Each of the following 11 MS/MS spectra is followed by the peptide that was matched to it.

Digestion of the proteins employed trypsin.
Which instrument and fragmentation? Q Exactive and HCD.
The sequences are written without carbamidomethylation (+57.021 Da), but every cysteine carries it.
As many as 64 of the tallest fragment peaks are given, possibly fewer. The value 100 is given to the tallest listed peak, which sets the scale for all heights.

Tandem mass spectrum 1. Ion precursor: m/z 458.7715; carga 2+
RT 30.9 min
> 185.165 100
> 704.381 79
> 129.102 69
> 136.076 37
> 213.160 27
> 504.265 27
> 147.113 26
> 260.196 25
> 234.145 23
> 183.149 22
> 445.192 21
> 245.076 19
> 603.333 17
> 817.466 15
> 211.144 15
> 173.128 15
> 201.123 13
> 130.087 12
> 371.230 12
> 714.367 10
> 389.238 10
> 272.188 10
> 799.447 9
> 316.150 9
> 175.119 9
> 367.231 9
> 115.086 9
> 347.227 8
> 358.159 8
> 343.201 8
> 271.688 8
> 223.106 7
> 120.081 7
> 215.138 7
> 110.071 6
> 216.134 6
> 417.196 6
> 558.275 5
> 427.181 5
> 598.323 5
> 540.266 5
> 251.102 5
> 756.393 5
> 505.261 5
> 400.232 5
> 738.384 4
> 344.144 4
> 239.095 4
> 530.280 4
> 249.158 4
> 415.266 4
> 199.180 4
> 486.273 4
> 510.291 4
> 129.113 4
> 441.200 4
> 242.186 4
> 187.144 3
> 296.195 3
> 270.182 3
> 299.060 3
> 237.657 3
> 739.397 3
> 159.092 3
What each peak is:
m/z 147.11: y1+ +K
m/z 260.20: y2+ +L
m/z 389.24: y3+ +E
m/z 504.27: y4+ +D
m/z 603.33: y5+ +V
m/z 704.38: y6+ +T
m/z 817.47: y7+ +L
m/z 213.16: b2+ +VL
m/z 129.10: y1-H2O+
m/z 130.09: y1-NH3+
m/z 242.19: y2-H2O+
m/z 371.23: y3-H2O+
m/z 799.45: y7-H2O+
m/z 400.23: y7-H2O++
m/z 296.20: b3-H2O+
m/z 510.29: b5-H2O+
m/z 185.17: a2+
m/z 173.13: internal-TV-CO
m/z 187.14: internal-LT-CO
m/z 201.12: internal-TV
m/z 215.14: internal-LT
m/z 245.08: internal-DE
m/z 316.15: internal-TVD
m/z 344.14: internal-VDE
m/z 358.16: internal-DEL
m/z 445.19: internal-TVDE
Sequences that fit:
1) VLTVDELK - 0.99
Backbone bonds with an ion: 7 of 7
Stretches of unproven order: none

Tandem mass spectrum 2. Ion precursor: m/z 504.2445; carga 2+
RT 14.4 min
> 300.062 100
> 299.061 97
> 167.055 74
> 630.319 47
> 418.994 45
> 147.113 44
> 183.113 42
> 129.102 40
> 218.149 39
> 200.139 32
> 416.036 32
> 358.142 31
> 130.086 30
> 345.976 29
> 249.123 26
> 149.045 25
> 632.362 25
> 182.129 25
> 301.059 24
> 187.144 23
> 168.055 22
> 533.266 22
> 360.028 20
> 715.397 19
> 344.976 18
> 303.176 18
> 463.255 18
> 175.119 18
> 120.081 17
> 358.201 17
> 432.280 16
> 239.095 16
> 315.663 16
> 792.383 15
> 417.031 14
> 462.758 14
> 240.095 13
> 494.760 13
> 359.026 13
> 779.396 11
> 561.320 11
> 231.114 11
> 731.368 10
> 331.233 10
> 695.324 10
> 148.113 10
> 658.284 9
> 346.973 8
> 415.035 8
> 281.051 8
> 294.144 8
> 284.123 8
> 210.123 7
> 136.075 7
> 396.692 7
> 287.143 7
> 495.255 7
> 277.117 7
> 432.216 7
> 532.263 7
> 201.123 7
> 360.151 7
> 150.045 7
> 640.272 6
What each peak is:
m/z 175.12: y1+ +R
m/z 303.18: y2+ +Q
m/z 432.22: y3+ +E
m/z 533.27: y4+ +T
m/z 630.32: y5+ +P
m/z 315.66: y5++
m/z 731.37: y6+ +T
m/z 277.12: b2+ +EF
m/z 360.15: b3-H2O+
m/z 249.12: a2+
m/z 120.08: imm(F)
Sequences that fit:
1) EFTPTEQR - 0.90
Backbone bonds with an ion: 6 of 7
Stretches of unproven order: E1-F2

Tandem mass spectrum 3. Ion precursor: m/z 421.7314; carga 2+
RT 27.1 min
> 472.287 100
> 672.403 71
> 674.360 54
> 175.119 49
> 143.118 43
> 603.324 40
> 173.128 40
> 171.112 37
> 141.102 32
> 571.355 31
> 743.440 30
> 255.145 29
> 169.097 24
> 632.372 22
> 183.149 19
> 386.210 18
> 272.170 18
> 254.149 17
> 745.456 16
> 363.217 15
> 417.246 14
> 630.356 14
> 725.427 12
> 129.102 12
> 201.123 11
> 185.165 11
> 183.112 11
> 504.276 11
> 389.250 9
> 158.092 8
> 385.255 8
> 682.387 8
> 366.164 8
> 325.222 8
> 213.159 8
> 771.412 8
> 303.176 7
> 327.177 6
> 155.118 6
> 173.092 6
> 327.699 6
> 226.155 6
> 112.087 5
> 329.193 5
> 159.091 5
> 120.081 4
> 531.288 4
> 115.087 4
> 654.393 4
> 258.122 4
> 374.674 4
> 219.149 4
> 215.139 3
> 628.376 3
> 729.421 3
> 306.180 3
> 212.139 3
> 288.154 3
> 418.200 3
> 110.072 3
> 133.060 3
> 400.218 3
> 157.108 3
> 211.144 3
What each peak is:
m/z 175.12: y1+ +R
m/z 417.25: y3+ +LE
m/z 603.32: y4+ +W
m/z 674.36: y5+ +A
m/z 771.41: y6+ +P
m/z 386.21: y6++
m/z 169.10: b2+ +AP
m/z 157.11: y1-H2O+
m/z 158.09: y1-NH3+
m/z 400.22: y3-NH3+
m/z 141.10: a2+
m/z 212.14: a3+
m/z 112.09: imm(R-NH3)
m/z 159.09: imm(W)
Sequences that fit:
1) APAWLER - 0.99
Backbone bonds with an ion: 5 of 6
Stretches of unproven order: L5-E6

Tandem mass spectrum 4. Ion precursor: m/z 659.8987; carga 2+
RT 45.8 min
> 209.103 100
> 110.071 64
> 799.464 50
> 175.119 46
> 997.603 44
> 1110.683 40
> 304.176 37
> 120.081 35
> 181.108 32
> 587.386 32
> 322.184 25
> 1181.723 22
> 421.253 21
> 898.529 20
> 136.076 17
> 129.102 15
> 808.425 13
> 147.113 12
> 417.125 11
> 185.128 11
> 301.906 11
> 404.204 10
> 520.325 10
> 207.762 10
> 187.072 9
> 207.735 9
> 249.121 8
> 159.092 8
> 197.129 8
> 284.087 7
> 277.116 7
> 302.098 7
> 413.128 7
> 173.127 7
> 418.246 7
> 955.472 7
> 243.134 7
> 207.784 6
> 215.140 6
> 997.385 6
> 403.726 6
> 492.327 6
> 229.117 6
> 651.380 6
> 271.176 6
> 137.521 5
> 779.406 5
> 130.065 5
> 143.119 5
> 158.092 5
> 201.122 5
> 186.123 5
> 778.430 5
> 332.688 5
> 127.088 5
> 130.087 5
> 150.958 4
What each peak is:
m/z 175.12: y1+ +R
m/z 587.39: y5+
m/z 799.46: y7+ +PD
m/z 898.53: y8+ +V
m/z 997.60: y9+ +V
m/z 1110.68: y10+ +I
m/z 1181.72: y11+ +A
m/z 209.10: b2+ +HA
m/z 322.18: b3+ +I
m/z 421.25: b4+ +V
m/z 520.33: b5+ +V
m/z 158.09: y1-NH3+
m/z 304.18: b3-H2O+
m/z 181.11: a2+
m/z 492.33: a5+
m/z 651.38: precursor-NH3++
m/z 173.13: internal-LS-CO
m/z 185.13: internal-AI
m/z 197.13: internal-VP
m/z 201.12: internal-LS
m/z 229.12: internal-DL
m/z 110.07: imm(H)
Sequences that fit:
1) HAIVVPDLSLVR - 0.99
Backbone bonds with an ion: 7 of 11
Stretches of unproven order: P6-D7, L8-V11

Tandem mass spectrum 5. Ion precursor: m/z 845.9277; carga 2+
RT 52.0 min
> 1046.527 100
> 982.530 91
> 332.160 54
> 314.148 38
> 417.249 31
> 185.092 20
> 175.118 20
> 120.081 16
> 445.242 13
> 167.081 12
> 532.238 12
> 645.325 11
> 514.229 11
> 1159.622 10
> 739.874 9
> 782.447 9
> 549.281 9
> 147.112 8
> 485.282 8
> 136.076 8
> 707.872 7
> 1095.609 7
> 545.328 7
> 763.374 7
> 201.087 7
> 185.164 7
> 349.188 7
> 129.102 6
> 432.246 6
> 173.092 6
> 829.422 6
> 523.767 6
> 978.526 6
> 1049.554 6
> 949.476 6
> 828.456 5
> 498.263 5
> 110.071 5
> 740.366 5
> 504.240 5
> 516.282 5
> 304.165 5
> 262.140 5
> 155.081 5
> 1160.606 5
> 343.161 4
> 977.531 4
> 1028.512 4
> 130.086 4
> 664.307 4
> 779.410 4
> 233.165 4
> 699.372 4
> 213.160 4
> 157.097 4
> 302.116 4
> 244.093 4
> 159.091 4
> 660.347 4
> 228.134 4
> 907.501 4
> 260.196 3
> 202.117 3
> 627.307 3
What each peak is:
m/z 175.12: y1+ +R
m/z 549.28: y4+ +NM[Oxidation]L
m/z 664.31: y5+ +D
m/z 763.37: y6+ +V
m/z 949.48: y8+ +SV
m/z 1046.53: y9+ +P
m/z 523.77: y9++
m/z 1159.62: y10+ +I
m/z 201.09: b2+ +AE
m/z 532.24: b5+ +PSF
m/z 645.33: b6+ +I
m/z 485.28: y4-CH4SO+
m/z 699.37: y6-CH4SO+
m/z 982.53: y9-CH4SO+
m/z 1028.51: y9-H2O+
m/z 1095.61: y10-CH4SO+
m/z 514.23: b5-H2O+
m/z 627.31: b6-H2O+
m/z 173.09: a2+
m/z 504.24: a5+
m/z 314.15: internal-PSF-H2O
m/z 332.16: internal-PSF
m/z 445.24: internal-PSFI
m/z 120.08: imm(F)
Sequences that fit:
1) AEPSFIPSVVDNM[Oxidation]LR - 0.99
Backbone bonds with an ion: 8 of 14
Stretches of unproven order: A1-E2, P3-F5, S8-V9, N12-L14

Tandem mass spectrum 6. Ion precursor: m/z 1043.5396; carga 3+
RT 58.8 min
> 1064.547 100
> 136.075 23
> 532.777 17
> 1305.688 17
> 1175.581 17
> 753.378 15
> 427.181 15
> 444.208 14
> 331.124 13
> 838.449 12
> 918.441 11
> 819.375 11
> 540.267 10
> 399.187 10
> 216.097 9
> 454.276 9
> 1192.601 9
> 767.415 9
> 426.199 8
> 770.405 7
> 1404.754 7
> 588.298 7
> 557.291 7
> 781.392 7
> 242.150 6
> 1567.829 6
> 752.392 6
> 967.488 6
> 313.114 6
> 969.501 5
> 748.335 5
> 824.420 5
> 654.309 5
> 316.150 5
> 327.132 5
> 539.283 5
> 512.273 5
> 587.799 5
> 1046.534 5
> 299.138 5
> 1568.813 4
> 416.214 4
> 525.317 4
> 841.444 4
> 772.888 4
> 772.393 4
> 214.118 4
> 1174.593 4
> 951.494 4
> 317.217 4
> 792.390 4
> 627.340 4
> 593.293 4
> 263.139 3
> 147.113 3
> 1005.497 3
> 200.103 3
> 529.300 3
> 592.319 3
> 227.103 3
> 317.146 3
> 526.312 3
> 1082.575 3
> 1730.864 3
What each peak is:
m/z 147.11: y1+ +K
m/z 317.22: y3+ +AV
m/z 454.28: y4+ +H
m/z 525.32: y5+ +A
m/z 767.42: y8+ +GNA
m/z 838.45: y9+ +A
m/z 967.49: y10+ +E
m/z 1064.55: y11+ +P
m/z 532.78: y11++
m/z 1192.60: y12+ +Q
m/z 1305.69: y13+ +L
m/z 1404.75: y14+ +V
m/z 1567.83: y15+ +Y
m/z 1730.86: y16+ +Y
m/z 216.10: b2+ +QS
m/z 331.12: b3+ +D
m/z 444.21: b4+ +L
m/z 557.29: b5+ +I
m/z 770.41: b7+ +NV
m/z 841.44: b8+ +A
m/z 969.50: b9+ +Q
m/z 1082.58: b10+ +L
m/z 1046.53: y11-H2O+
m/z 1174.59: y12-H2O+
m/z 1175.58: y12-NH3+
m/z 587.80: y12-H2O++
m/z 588.30: y12-NH3++
m/z 313.11: b3-H2O+
m/z 426.20: b4-H2O+
m/z 427.18: b4-NH3+
m/z 539.28: b5-H2O+
m/z 540.27: b5-NH3+
m/z 654.31: b6-NH3+
m/z 752.39: b7-H2O+
m/z 753.38: b7-NH3+
m/z 824.42: b8-NH3+
m/z 951.49: b9-H2O+
m/z 416.21: a4+
m/z 529.30: a5+
m/z 200.10: internal-AQ
m/z 214.12: internal-NV
m/z 227.10: internal-PE
m/z 242.15: internal-QL
m/z 263.14: internal-YV
m/z 299.14: internal-YY-CO
m/z 316.15: internal-SDL
m/z 317.15: internal-TSQ
m/z 327.13: internal-YY
m/z 136.08: imm(Y)
Sequences that fit:
1) QSDLINVAQLTSQYYVLQPEAGNAAHAVK - 0.99
Backbone bonds with an ion: 21 of 28
Stretches of unproven order: Q1-S2, N6-V7, T11-Q13, G22-A24, A27-V28

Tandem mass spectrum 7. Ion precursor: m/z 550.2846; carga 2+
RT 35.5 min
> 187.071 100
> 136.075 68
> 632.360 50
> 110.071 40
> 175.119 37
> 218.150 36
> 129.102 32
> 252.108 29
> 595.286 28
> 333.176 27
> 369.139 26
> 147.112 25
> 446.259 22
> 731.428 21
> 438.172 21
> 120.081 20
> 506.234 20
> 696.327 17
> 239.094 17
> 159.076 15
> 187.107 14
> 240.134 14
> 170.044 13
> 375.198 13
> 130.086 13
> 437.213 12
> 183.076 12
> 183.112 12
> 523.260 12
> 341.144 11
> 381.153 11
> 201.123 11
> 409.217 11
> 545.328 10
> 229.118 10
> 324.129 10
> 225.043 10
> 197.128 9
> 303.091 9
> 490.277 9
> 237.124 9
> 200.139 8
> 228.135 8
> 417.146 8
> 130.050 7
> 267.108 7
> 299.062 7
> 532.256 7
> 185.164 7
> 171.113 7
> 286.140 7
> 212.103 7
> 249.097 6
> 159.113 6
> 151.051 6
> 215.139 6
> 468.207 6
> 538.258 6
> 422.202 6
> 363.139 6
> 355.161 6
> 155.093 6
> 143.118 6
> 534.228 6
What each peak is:
m/z 147.11: y1+ +K
m/z 218.15: y2+ +A
m/z 333.18: y3+ +D
m/z 446.26: y4+ +I
m/z 545.33: y5+ +V
m/z 632.36: y6+ +S
m/z 731.43: y7+ +V
m/z 183.08: b2+ +[Gln->pyro-Glu]-QA
m/z 369.14: b4+ +GE
m/z 468.21: b5+ +V
m/z 129.10: y1-H2O+
m/z 130.09: y1-NH3+
m/z 200.14: y2-H2O+
m/z 201.12: y2-NH3+
m/z 212.10: a3+
m/z 341.14: a4+
m/z 286.14: internal-GEV
Sequences that fit:
1) [Gln->pyro-Glu]-QAGEVSVIDAK - 0.99
Backbone bonds with an ion: 8 of 10
Stretches of unproven order: Q1-A2, G3-E4

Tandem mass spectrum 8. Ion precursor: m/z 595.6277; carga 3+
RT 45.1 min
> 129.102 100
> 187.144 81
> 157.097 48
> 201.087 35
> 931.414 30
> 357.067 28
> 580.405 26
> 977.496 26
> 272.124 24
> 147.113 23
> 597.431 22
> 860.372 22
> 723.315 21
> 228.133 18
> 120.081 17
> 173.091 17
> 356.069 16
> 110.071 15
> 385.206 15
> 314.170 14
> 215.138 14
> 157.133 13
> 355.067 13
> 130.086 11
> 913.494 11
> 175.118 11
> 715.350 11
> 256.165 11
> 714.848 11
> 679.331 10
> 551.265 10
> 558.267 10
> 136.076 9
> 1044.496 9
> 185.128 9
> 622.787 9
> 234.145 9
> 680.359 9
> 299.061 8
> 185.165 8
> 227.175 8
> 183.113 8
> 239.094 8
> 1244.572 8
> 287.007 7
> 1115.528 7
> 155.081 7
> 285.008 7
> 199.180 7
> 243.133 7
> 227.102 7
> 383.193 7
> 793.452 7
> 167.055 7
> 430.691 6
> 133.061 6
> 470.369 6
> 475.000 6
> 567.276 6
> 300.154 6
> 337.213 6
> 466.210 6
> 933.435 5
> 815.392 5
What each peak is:
m/z 147.11: y1+ +K
m/z 234.15: y2+ +S
m/z 551.27: y5+ +EST
m/z 723.32: y7+ +GD
m/z 860.37: y8+ +H
m/z 430.69: y8++
m/z 931.41: y9+ +A
m/z 466.21: y9++
m/z 1044.50: y10+ +I
m/z 1115.53: y11+ +A
m/z 558.27: y11++
m/z 1244.57: y12+ +E
m/z 622.79: y12++
m/z 679.33: y13++ +I
m/z 714.85: y14++ +A
m/z 157.10: b2+ +GV
m/z 228.13: b3+ +A
m/z 130.09: y1-NH3+
m/z 129.10: a2+
m/z 256.17: internal-AIA
m/z 272.12: internal-AEA
m/z 300.15: internal-VAE
m/z 314.17: internal-EAI
m/z 385.21: internal-AEAI
m/z 110.07: imm(H)
m/z 715.35: y14++ iso1
Sequences that fit:
1) GVAEAIEAIAHGDESTSK - 0.99
Backbone bonds with an ion: 13 of 17
Stretches of unproven order: G1-V2, G12-D13, E14-T16

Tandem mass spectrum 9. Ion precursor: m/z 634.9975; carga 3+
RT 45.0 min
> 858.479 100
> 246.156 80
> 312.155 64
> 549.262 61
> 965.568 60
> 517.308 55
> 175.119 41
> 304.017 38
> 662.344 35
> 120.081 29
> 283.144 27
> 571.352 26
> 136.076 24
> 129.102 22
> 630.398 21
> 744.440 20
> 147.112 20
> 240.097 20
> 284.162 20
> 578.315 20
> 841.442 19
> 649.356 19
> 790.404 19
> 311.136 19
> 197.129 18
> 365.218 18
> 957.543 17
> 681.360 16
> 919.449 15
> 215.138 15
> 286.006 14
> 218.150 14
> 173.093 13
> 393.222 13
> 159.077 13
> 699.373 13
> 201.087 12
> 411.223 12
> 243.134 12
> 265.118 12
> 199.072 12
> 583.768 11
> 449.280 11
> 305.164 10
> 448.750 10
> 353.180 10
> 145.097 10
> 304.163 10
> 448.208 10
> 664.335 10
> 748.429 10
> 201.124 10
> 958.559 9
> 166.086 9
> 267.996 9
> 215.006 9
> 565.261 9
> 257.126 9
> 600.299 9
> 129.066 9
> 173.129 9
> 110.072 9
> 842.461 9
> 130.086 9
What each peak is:
m/z 175.12: y1+ +R
m/z 246.16: y2+ +A
m/z 549.26: y5+ +TSD
m/z 662.34: y6+ +I
m/z 790.40: y7+ +Q
m/z 919.45: y8+ +E
m/z 257.13: b2+ +QQ
m/z 600.30: b5+ +LET
m/z 699.37: b6+ +V
m/z 240.10: b2-NH3+
m/z 353.18: b3-NH3+
m/z 681.36: b6-H2O+
Sequences that fit:
1) QQLETVLTAEQITSDAR - 0.99
Backbone bonds with an ion: 9 of 16
Stretches of unproven order: L3-T5, L7-A9, T13-D15

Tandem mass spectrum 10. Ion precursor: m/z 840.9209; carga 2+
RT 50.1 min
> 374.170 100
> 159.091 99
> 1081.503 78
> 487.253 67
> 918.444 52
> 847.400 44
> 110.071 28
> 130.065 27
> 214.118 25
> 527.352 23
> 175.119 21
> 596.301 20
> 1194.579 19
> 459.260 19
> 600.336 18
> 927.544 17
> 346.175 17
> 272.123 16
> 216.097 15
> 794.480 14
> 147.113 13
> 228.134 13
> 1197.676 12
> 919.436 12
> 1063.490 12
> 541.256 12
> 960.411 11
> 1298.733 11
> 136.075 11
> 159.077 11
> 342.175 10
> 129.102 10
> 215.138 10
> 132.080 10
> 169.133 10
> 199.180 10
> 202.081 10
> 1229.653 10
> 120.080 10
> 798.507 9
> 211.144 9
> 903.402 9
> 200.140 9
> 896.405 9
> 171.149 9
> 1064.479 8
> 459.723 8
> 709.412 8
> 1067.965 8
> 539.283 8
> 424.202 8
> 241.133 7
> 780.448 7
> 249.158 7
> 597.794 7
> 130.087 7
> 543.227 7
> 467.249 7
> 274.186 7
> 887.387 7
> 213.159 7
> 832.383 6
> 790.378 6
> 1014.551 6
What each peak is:
m/z 147.11: y1+ +K
m/z 539.28: y5+
m/z 596.30: y6+ +G
m/z 790.38: y8+ +GH
m/z 847.40: y9+ +G
m/z 424.20: y9++
m/z 918.44: y10+ +A
m/z 459.72: y10++
m/z 1081.50: y11+ +Y
m/z 541.26: y11++
m/z 1194.58: y12+ +I
m/z 597.79: y12++
m/z 374.17: b3+ +[Gln->pyro-Glu]-QYV
m/z 487.25: b4+ +L
m/z 600.34: b5+ +I
m/z 129.10: y1-H2O+
m/z 130.09: y1-NH3+
m/z 1063.49: y11-H2O+
m/z 1064.48: y11-NH3+
m/z 346.18: a3+
m/z 459.26: a4+
m/z 159.08: internal-GT
m/z 213.16: internal-VL
m/z 110.07: imm(H)
m/z 120.08: imm(F)
m/z 136.08: imm(Y)
Sequences that fit:
1) [Gln->pyro-Glu]-QYVLIYAGGHGSFGTK - 0.99
Backbone bonds with an ion: 9 of 15
Stretches of unproven order: Q1-V3, G9-H10, S12-T15

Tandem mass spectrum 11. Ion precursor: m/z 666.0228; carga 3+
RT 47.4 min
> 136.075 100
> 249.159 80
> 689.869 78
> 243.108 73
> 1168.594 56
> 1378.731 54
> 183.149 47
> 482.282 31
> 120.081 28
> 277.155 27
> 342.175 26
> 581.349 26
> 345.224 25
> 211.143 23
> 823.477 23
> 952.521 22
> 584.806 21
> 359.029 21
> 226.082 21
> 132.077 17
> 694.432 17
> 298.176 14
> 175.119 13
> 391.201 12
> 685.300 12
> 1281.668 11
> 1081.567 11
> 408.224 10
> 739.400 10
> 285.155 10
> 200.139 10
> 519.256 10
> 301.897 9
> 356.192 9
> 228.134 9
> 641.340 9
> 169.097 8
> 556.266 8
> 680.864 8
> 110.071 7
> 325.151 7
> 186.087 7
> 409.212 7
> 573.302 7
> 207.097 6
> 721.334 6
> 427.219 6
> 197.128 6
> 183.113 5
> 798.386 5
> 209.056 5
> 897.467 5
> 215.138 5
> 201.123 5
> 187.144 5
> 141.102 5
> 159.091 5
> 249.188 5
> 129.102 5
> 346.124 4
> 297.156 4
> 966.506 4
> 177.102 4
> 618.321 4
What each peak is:
m/z 175.12: y1+ +R
m/z 345.22: y3+ +GL
m/z 482.28: y4+ +H
m/z 581.35: y5+ +V
m/z 694.43: y6+ +I
m/z 823.48: y7+ +E
m/z 952.52: y8+ +E
m/z 1081.57: y9+ +E
m/z 1168.59: y10+ +S
m/z 584.81: y10++
m/z 1281.67: y11+ +L
m/z 641.34: y11++
m/z 1378.73: y12+ +P
m/z 689.87: y12++
m/z 739.40: y13++ +V
m/z 277.16: b2+ +YL
m/z 391.20: b3+ +N
m/z 519.26: b4+ +Q
m/z 618.32: b5+ +V
m/z 680.86: y12-H2O++
m/z 249.16: a2+
m/z 183.11: internal-LS-H2O
m/z 183.15: internal-PL-CO
m/z 197.13: internal-VP
m/z 200.14: internal-LN-CO
m/z 201.12: internal-LS
m/z 211.14: internal-PL
m/z 228.13: internal-LN
m/z 243.11: internal-NQ
m/z 298.18: internal-PLS
m/z 342.18: internal-NQV
m/z 346.12: internal-SEE
m/z 356.19: internal-LNQ
m/z 427.22: internal-PLSE
m/z 685.30: internal-PLSEEE
m/z 110.07: imm(H)
m/z 136.08: imm(Y)
Sequences that fit:
1) YLNQVPLSEEEIVHGLR - 0.99
Backbone bonds with an ion: 14 of 16
Stretches of unproven order: Y1-L2, G15-L16